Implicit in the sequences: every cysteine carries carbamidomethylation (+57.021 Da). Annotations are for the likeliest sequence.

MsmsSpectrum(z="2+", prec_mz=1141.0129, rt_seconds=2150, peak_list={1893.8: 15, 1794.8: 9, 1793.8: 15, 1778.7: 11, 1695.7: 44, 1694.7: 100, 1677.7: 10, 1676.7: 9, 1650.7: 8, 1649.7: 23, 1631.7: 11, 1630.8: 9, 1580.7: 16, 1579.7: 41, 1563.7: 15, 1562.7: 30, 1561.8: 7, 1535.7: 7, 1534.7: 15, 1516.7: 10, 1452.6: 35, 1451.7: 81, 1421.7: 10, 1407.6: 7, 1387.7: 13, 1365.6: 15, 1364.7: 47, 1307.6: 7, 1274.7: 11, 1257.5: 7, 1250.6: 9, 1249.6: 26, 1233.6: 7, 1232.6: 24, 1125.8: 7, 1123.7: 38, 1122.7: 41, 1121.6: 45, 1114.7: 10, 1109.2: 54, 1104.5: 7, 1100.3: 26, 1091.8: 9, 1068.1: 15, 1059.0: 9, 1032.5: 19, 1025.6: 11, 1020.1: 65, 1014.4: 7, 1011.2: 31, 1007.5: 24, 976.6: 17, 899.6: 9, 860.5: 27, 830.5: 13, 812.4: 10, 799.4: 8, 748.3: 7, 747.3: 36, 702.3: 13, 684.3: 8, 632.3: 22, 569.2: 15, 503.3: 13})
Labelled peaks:
y4: 503.3
y5: 632.3
y6: 747.3
y7: 860.5
y8: 1007.5
y9: 1121.6
y10: 1249.6
y11: 1364.7
y12: 1451.7
y13: 1579.7
y14: 1694.7
y15: 1793.8
y17(2+): 976.6
y18(2+): 1020.1
b7: 702.3
b8: 830.5
b10: 1032.5
b12: 1274.7
b13: 1421.7
b14: 1534.7
b15: 1649.7
b16: 1778.7
b17: 1893.8
y9-NH3: 1104.5
y10-NH3: 1232.6
y13-H2O: 1561.8
y13-NH3: 1562.7
y14-H2O: 1676.7
y18-H2O(2+): 1011.2
b6-H2O: 569.2
b7-H2O: 684.3
b8-H2O: 812.4
b9-H2O: 899.6
b10-H2O: 1014.4
b12-NH3: 1257.5
b14-H2O: 1516.7
b15-H2O: 1631.7
y6 M+1: 748.3
y10-NH3 M+1: 1233.6
y10 M+1: 1250.6
y11 M+1: 1365.6
y12 M+1: 1452.6
b14 M+1: 1535.7
y13-NH3 M+1: 1563.7
y13 M+1: 1580.7
b15 M+1: 1650.7
y14 M+1: 1695.7
y15 M+1: 1794.8
Proposed peptides:
  LESGTVDQSDQNM(ox)LDEDQLK - 99%
Calculated mass: 2280.0064 Da | Precursor error: +2.1 ppm | Share of listed intensity explained: 79% | Backbone bonds with an ion: 15 of 19 | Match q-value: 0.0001 | Observed mass: 2280.011 Da | Order not shown by the fragments: L1-E2, G4-T5, Q18-K20

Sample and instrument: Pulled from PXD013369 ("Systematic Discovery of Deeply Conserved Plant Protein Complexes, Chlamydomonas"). Organism of origin: Chlamydomonas reinhardtii. Sample conditions: run type: fraction series; material: whole cells; fraction: 50. Peptides were produced with trypsin as the protease. These are CID spectra. Fragment masses are of low resolution, good to about 0.5 m/z.